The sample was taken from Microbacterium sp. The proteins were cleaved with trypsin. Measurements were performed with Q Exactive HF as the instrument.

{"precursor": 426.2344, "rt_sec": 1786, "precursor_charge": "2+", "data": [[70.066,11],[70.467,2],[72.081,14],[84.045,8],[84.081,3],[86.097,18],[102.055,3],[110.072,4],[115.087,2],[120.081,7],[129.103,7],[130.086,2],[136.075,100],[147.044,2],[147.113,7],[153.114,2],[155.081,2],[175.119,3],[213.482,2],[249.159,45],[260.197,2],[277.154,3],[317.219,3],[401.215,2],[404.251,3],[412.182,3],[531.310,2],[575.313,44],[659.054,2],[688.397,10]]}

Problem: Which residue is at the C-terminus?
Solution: Lysine, written K.

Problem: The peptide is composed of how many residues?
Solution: 8 amino acid residues.

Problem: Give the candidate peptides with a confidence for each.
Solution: YLGNSGLK 99%

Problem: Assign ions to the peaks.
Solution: y1 (147.113); y2 (260.197); y3 (317.219); y4 (404.251); y6 (575.313); y7 (688.397); b2 (277.154); y1-18 (129.103); y1-17 (130.086); a2 (249.159); imm. K-17 (84.081); imm. L/I (86.097); imm. Y (136.075)

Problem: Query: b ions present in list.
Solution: b2.